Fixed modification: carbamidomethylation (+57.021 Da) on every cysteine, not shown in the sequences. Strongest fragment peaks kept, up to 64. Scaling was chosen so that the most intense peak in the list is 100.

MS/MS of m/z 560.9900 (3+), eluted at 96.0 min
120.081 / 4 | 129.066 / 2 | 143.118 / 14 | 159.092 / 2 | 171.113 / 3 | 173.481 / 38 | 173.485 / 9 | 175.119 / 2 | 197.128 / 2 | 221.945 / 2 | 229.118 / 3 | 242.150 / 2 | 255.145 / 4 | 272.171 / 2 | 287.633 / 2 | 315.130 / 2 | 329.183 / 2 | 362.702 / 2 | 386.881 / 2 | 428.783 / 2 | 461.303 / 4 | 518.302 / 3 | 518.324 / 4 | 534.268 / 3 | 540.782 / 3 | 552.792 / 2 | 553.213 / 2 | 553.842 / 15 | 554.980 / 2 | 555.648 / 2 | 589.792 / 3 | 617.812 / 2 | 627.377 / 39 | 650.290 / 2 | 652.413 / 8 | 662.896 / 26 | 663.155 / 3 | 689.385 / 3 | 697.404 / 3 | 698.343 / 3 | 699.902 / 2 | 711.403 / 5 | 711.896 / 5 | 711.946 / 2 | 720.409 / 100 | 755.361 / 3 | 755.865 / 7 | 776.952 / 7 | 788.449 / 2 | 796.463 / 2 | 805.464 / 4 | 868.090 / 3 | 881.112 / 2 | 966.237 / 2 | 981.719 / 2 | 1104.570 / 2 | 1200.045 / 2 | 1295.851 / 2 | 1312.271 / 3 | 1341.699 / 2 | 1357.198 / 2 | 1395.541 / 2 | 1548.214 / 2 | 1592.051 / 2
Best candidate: AGLN(+0.98)AFANLRPAIVPR
Match confidence: very strong
Other possibilities: none
PTMs: deamidation on N4 | Precursor error: +0.6 ppm | Cleavages seen: 11 of 15 | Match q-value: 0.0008 | Protein match: 3-isopropylmalate dehydrogenase (CHLRE_07g325400v5, A8I7N8) | Location: 137-152 | Observed mass: 1679.948 Da | Residues the ladder does not order: L9-R10, P11-V14
Fragment ions: 120.081 immonium F, 129.066 b2, 143.118 int GL-CO, 171.113 int GL, 175.119 y1, 197.128 int VP, 229.118 int LN(+0.98), 242.150 b3, 255.145 y2-NH3, 272.171 y2, 461.303 y8(2+), 518.302 y14(3+), 518.324 y9(2+), 553.842 y10(2+), 554.980 precursor-H2O(3+), 627.377 y11(2+), 652.413 y6, 662.896 y12(2+), 711.896 y13-NH3(2+), 720.409 y13(2+), 776.952 y14(2+), 805.464 y15(2+)

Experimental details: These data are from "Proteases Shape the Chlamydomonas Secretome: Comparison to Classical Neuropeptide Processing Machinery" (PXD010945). Sample: Chlamydomonas reinhardtii. Recorded for this sample: material: soluble secretome of mating gametes; extract: SDS-PAGE gel slice, tryptic digest. Proteolytic enzyme: trypsin. Fragmentation by HCD; spectra measured on Orbitrap Fusion.